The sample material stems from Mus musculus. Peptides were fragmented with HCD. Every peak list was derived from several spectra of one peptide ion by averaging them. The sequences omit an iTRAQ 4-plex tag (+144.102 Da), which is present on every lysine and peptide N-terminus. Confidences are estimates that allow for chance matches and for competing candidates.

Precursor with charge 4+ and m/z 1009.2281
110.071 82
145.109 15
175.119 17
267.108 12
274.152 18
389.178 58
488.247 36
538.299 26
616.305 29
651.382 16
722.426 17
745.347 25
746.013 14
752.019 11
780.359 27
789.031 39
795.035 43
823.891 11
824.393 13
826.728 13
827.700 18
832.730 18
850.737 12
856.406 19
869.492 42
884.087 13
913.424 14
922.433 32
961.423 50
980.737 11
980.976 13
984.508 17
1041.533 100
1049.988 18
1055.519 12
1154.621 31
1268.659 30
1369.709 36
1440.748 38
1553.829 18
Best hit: EDVQETDTS[Phospho]QKDQSPASHEIATNLGDFAISLYR (0.55) / EDVQETDTSQKDQS[Phospho]PASHEIATNLGDFAISLYR (0.25) / EDVQETDTSQKDQSPAS[Phospho]HEIATNLGDFAISLYR (0.10) / EDVQETDT[Phospho]SQKDQSPASHEIATNLGDFAISLYR (0.10)
Too few site-determining ions to place the modification firmly.
Ions assigned for the leading candidate: 175.119 y_1 +R, 538.299 y_4 +SLY, 651.382 y_5 +I, 722.426 y_6 +A, 869.492 y_7 +F, 984.508 y_8 +D, 1041.533 y_9 +G, 1154.621 y_10 +L, 1268.659 y_11 +N, 1369.709 y_12 +T, 1440.748 y_13 +A, 1553.829 y_14 +I, 274.152 b_1 +E, 389.178 b_2 +D, 488.247 b_3 +V, 616.305 b_4 +Q, 745.347 b_5 +E, 961.423 b_7 +TD, 827.700 b_19 3+, 823.891 b_12-H3PO4 2+, 267.108 int HE, 110.071 imm. H, 145.109 tag ion, 824.393 b_12-H3PO4 2+ 13C